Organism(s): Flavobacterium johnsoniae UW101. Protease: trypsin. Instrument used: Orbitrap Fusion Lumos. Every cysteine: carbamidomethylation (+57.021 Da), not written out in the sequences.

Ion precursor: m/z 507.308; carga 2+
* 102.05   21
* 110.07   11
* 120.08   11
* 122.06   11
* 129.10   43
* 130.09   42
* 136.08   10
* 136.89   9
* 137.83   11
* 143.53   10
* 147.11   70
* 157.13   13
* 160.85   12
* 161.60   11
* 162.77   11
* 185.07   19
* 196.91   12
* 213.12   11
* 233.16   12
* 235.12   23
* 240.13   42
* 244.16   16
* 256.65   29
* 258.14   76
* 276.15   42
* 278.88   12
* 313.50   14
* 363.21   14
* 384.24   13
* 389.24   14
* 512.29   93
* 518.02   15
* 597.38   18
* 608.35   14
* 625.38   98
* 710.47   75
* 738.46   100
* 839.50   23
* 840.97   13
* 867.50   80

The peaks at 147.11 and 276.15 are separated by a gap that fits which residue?
It works out to 129.04, which fits glutamate (E) (residue mass 129.04).

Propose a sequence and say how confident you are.
  RINQLIEK | 0.99

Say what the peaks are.
147.11 (y1+); 276.15 (y2+); 389.24 (y3+); 384.24 (b3+); 512.29 (b4+); 256.65 (b4++); 625.38 (b5+); 738.46 (b6+); 867.50 (b7+); 129.10 (y1-H2O+); 130.09 (y1-NH3+); 258.14 (y2-H2O+); 839.50 (y7-H2O+); 608.35 (b5-NH3+); 597.38 (a5+); 710.47 (a6+); 102.05 (imm E)